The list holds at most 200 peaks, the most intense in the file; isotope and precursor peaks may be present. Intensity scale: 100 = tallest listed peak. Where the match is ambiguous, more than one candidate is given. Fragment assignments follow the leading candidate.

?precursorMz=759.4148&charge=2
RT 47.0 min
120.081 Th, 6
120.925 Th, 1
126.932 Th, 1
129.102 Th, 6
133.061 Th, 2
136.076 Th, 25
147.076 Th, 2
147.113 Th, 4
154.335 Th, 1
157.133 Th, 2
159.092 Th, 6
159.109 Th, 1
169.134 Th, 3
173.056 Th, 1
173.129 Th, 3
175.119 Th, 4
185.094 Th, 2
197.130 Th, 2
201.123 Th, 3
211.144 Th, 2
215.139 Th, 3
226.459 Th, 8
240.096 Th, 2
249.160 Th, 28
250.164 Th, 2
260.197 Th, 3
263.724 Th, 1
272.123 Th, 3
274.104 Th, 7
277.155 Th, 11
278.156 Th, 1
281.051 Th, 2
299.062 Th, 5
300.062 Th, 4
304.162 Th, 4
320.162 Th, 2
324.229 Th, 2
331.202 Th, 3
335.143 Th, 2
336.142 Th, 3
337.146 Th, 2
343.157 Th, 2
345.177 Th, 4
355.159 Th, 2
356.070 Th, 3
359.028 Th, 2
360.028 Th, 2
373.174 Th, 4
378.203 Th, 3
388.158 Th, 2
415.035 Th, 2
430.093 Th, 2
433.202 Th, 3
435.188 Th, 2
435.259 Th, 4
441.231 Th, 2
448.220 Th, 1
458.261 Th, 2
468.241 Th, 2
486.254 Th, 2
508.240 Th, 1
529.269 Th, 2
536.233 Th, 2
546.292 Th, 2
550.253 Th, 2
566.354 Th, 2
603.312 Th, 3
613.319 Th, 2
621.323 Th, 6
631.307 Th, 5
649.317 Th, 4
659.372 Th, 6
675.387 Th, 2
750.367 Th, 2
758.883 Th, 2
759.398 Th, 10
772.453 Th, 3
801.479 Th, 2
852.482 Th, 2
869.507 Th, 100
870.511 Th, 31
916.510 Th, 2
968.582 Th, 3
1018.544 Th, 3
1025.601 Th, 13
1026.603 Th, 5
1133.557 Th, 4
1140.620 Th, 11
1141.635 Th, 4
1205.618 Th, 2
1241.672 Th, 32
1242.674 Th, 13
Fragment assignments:
175.12	y1 +R
304.16	y2 +E
433.20	y3 +E
546.29	y4 +I
659.37	y5 +L
772.45	y6 +I
869.51	y7 +P
435.26	y7^2
968.58	y8 +V
1025.60	y9 +G
1140.62	y10 +D
1241.67	y11 +T
277.16	b2 +YL
378.20	b3 +T
550.25	b5 +DG
649.32	b6 +V
529.27	y4-17
852.48	y7-17
631.31	b6-18
249.16	a2
621.32	a6
169.13	VP-28 internal
173.06	DG internal
197.13	VP internal
211.14	PI internal
215.14	LT internal
272.12	DGV internal
274.10	TDG internal
324.23	PIL internal
373.17	TDGV internal
566.35	PILIE internal
136.08	immonium Y
250.16	a2 M+1
278.16	b2 M+1
870.51	y7 M+1
1026.60	y9 M+1
1242.67	y11 M+1
Proposed peptide: YLTDGVPILIEER (firm, 99%)
Modified residues: none | Formula: C69H112N16O22 | Precursor error: +0.9 ppm | Share of listed intensity explained: 70% | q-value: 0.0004 | Order not shown by the fragments: Y1-L2

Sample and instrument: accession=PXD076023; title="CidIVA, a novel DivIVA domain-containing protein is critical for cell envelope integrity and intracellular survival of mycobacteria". Recorded for this sample: organism: Mycobacterium smegmatis; material: cell lysate immunoprecipitate; treatment: anti-FLAG pull-down; time: 12 h growth. Digestion enzyme: trypsin. Fragment spectra were generated by HCD and measured on orbitrap.